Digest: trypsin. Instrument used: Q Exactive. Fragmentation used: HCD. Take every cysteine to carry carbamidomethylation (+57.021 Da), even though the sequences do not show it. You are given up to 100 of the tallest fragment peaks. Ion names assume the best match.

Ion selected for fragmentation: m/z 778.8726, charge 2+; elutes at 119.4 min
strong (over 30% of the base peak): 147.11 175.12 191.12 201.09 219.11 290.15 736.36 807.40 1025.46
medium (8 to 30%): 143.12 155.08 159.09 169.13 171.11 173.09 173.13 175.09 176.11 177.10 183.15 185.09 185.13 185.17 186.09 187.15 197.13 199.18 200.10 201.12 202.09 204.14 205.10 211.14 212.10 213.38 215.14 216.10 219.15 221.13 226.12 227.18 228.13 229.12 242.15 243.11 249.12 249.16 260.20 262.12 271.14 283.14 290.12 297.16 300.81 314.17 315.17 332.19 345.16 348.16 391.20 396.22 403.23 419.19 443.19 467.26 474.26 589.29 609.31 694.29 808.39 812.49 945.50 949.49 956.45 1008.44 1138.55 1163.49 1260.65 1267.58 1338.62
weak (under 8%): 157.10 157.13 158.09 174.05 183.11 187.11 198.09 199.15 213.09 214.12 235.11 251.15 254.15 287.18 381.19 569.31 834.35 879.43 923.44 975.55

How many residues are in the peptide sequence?
A total of 14 residues.

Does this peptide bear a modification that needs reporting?
Yes, record dioxidation on W6.

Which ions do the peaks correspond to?
147.11: y1 +K, 204.14: y2 +G, 332.19: y3 +Q, 403.23: y4 +A, 474.26: y5 +A, 589.29: y6 +D, 736.36: y7 +F, 807.40: y8 +A, 1025.46: y9 +W(+31.99), 1138.55: y10 +L, 1267.58: y11 +E, 1338.62: y12 +A, 219.11: b2 +AF, 290.15: b3 +A, 419.19: b4 +E, 187.11: y2-NH3, 315.17: y3-NH3, 1008.44: y9-NH3, 191.12: a2, 391.20: a4, 158.09: int. QG-CO, 173.09: int. AE-CO, 186.09: int. QG, 200.10: int. AQ, 201.09: int. AE, 271.14: int. AAQ, 348.16: int. FAE, 159.09: immonium W

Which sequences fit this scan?
* AFAELW(+31.99)AFDAAQGK [0.90]

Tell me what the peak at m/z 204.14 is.
The signal at m/z 204.14 is annotated y2: the last 2 residues (GK), charge 1+.

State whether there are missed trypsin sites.
No site was missed.

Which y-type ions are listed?
y1, y2, y3, y4, y5, y6, y7, y8, y9, y10, y11 and y12.

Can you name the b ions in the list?
b2, b3 and b4.